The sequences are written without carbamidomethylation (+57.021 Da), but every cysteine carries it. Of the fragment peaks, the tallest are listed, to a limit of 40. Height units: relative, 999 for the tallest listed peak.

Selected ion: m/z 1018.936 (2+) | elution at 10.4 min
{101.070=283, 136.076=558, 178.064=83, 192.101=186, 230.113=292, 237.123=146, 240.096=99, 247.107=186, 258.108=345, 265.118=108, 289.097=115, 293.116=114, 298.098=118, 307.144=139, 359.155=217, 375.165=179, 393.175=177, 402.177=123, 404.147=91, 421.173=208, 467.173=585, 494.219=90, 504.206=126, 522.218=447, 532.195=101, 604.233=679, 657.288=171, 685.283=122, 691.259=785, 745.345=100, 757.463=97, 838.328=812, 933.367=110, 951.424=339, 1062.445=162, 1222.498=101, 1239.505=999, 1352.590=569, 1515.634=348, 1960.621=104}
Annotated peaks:
  307.144 y2
  467.173 y3
  604.233 y4
  691.259 y5
  838.328 y6
  951.424 y7
  1239.505 y9
  1352.590 y10
  1515.634 y11
  265.118 b2
  393.175 b3
  522.218 b4
  685.283 b5
  1062.445 y8-NH3
  247.107 b2-H2O
  375.165 b3-H2O
  504.206 b4-H2O
  237.123 a2
  657.288 a5
  230.113 internal TQ
  240.096 internal QE-H2O
  258.108 internal QE
  289.097 internal CQ
  298.098 internal HC
  359.155 internal TQE
  402.177 internal ICQ
  421.173 internal QEY
  532.195 internal FSHC
  101.070 imm Q
  136.076 imm Y
Best hit: YTQEYICQIFSHCCK
Confidence: 0.99
Chemical formula: C88H129N23O27S3
Monoisotopic mass: 2035.8590 Da
Explained intensity: 90%
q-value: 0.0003
Measured neutral mass: 2035.857 Da

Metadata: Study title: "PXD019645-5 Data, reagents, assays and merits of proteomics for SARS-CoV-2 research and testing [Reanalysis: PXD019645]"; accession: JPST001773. Cleaved with trypsin. Data were collected on Orbitrap Fusion Lumos.